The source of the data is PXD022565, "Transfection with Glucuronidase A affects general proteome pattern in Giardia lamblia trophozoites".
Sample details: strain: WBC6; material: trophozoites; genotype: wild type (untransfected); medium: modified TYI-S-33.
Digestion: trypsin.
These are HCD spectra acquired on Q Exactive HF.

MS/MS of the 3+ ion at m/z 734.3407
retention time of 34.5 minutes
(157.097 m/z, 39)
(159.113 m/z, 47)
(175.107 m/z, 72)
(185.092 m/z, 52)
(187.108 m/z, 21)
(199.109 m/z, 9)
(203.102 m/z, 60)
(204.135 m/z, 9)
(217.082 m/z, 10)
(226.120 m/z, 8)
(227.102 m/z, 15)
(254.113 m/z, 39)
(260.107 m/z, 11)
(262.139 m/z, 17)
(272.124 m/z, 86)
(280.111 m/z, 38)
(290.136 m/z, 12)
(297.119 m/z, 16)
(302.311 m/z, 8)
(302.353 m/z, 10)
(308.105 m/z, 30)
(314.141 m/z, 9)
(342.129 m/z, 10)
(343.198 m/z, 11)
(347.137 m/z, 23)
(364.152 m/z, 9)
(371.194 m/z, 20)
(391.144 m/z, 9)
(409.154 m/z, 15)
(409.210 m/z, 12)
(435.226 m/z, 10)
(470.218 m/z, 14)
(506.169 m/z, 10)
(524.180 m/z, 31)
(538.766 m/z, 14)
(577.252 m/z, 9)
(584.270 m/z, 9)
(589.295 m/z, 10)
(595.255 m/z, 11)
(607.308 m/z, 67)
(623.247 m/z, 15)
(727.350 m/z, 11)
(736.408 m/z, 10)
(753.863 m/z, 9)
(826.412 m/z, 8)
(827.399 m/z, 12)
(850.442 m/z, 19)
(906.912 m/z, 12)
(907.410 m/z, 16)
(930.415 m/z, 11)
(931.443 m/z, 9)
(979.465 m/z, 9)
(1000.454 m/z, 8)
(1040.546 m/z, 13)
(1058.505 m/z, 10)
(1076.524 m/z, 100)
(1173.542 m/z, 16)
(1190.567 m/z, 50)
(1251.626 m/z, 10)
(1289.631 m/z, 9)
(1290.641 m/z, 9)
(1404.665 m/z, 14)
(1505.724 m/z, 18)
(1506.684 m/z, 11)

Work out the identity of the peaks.
y2 at 262.139 | y3 at 409.210 | y5 at 607.308 | y7 at 850.442 | y8 at 979.465 | y9 at 1076.524 | y9++ at 538.766 | y10 at 1190.567 | y11 at 1289.631 | y12 at 1404.665 | y13 at 1505.724 | y15++ at 906.912 | b2 at 203.102 | b3 at 290.136 | y5-H2O at 589.295 | y9-H2O at 1058.505 | y10-NH3 at 1173.542 | b2-H2O at 185.092 | b3-H2O at 272.124 | b4-H2O at 371.194 | a2 at 175.107 | SV-CO internal at 159.113 | SV internal at 187.108 | PT internal at 199.109 | TD internal at 217.082 | PE internal at 227.102 | VC[+57.0215] internal at 260.107 | C[+57.0215]F-CO internal at 280.111 | C[+57.0215]F internal at 308.105 | PED internal at 342.129 | SVC[+57.0215] internal at 347.137 | FTD internal at 364.152 | C[+57.0215]FT-H2O internal at 391.144 | C[+57.0215]FT internal at 409.154 | C[+57.0215]FTD internal at 524.180 | y15++ 13C at 907.410 | y11 13C at 1290.641

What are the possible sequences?
TTSVC[+57.0215]FTDVNPEDKPTFDK
Assignment confidence: firm, 99%

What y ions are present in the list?
y2, y3, y5, y7, y8, y9, y10, y11, y12, y13 and y15.

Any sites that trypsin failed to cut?
Count: 0.

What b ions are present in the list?
b2 and b3.

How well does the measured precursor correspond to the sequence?
Since the calculated m/z is 734.3404, the error works out to +0.4 ppm.